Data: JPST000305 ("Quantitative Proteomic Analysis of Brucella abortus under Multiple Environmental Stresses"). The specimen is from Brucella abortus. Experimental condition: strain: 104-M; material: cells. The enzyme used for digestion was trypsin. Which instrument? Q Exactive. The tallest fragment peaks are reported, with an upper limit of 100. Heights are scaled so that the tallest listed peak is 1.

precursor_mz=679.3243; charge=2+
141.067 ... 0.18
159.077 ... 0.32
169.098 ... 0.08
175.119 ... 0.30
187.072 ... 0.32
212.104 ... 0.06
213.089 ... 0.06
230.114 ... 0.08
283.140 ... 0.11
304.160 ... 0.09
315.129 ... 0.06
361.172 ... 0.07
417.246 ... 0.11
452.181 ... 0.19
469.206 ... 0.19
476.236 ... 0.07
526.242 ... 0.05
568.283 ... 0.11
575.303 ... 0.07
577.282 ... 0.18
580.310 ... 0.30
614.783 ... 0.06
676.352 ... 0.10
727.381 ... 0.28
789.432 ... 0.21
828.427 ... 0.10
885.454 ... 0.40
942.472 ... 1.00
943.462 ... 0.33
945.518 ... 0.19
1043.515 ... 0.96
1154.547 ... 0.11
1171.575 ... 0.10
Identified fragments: 159.077 a(2), 175.119 y(1), 187.072 b(2), 212.104 int(QT-H2O), 230.114 int(QT), 304.160 y(2), 315.129 b(3), 417.246 y(3), 469.206 int(GTFY), 577.282 y(10)-H2O²⁺, 580.310 y(4), 727.381 y(5), 828.427 y(6), 885.454 y(7), 942.472 y(8), 1043.515 y(9), 1154.547 y(10)-NH3, 1171.575 y(10)
Candidates:
1) GEQTGGTFYIER, probability 99%
PTMs: none | Theoretical neutral mass: 1356.6310 Da | Share of listed intensity explained: 72% | Backbone bonds with an ion: 10 of 11 | Taxon: Brucella abortus | Observed mass: 1356.634 Da